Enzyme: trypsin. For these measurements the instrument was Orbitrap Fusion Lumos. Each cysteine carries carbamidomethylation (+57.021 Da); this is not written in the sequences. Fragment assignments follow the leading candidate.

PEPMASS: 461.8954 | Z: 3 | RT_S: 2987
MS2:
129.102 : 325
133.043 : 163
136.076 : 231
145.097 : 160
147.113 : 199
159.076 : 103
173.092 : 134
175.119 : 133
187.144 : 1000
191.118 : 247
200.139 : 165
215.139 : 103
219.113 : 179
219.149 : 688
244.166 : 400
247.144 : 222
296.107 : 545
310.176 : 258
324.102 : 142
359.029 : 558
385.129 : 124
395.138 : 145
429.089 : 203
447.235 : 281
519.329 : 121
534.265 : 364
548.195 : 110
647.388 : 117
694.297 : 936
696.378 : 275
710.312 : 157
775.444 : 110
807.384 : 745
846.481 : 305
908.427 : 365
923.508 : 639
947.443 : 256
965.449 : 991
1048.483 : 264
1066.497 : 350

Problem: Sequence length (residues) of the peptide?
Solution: Its length is 12 residues.

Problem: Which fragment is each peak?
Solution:
  129.10 y1-H2O
  133.04 immonium C(cam)
  136.08 immonium Y
  145.10 int(AT-CO)
  147.11 y1
  159.08 int(TG)
  173.09 int(AT)
  187.14 int(TL-CO)
  191.12 int(FA-CO)
  215.14 int(TL)
  219.11 int(FA)
  219.15 a2
  247.14 b2
  310.18 y2
  385.13 int(CSH)
  447.24 y3
  534.27 y4
  548.20 int(CSHY)
  694.30 y5
  807.38 y6
  908.43 y7
  947.44 y8-H2O
  965.45 y8
  1048.48 y9-H2O
  1066.50 y9

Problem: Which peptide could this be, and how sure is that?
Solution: VFATGTLCSHYK (0.99)

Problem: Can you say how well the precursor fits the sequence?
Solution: The m/z calculates to 461.8957, so the error is -0.7 ppm.